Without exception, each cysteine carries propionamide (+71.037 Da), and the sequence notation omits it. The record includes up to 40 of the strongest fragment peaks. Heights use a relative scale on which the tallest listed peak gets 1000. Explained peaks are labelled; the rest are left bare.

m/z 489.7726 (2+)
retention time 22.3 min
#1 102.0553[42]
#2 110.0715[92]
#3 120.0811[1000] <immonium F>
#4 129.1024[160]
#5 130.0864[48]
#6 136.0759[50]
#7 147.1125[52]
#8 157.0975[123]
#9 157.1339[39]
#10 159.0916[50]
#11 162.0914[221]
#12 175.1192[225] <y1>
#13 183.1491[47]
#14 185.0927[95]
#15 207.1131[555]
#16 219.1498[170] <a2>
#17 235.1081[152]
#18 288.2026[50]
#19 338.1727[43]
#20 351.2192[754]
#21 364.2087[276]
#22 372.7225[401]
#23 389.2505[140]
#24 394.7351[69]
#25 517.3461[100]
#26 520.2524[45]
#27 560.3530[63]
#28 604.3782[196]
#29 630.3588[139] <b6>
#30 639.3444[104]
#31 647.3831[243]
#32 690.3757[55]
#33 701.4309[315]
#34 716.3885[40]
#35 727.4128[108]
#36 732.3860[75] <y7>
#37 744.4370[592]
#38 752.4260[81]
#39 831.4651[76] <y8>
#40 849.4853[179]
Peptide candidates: {"FVQALASSR": "70%"}

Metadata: Protein cleavage by trypsin. Spectrometer: Q Exactive.